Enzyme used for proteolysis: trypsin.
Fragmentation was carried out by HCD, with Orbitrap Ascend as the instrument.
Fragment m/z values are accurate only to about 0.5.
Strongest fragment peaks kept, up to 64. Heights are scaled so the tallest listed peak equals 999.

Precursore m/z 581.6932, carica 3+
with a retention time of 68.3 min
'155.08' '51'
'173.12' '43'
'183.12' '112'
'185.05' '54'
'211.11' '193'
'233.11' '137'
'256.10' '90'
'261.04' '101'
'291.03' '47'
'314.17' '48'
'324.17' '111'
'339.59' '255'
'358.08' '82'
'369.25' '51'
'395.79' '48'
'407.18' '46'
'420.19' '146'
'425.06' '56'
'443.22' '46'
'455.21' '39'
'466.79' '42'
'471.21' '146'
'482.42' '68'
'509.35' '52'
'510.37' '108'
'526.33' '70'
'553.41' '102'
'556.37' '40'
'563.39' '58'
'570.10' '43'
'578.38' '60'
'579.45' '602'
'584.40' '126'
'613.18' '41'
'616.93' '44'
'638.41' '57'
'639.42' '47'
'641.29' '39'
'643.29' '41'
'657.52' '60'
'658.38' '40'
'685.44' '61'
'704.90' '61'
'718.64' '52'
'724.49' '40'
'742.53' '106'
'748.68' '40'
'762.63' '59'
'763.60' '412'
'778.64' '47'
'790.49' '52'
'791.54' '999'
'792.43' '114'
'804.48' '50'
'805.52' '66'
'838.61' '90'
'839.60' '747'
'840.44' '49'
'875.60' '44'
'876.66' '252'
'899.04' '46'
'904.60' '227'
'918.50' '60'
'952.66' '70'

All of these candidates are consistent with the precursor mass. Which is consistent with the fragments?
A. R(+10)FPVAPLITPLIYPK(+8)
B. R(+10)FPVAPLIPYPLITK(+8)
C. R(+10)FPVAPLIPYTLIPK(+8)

The answer is B, R(+10)FPVAPLIPYPLITK(+8). b and y ion matches: 15 for A, 18 for B and 16 for C.

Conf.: 99%
Fragment annotation: 369.25 -> y3 | 482.42 -> y4 | 579.45 -> y5 | 742.53 -> y6 | 839.60 -> y7 | 420.19 -> y7^2+ | 952.66 -> y8 | 314.17 -> b2 | 510.37 -> b4 | 791.54 -> b7 | 904.60 -> b8 | 724.49 -> y6-H2O | 563.39 -> b5-H2O | 553.41 -> a5 | 876.66 -> a8 | 256.10 -> y2 or b4^2+ | 792.43 -> b7 13C | 840.44 -> y7 13C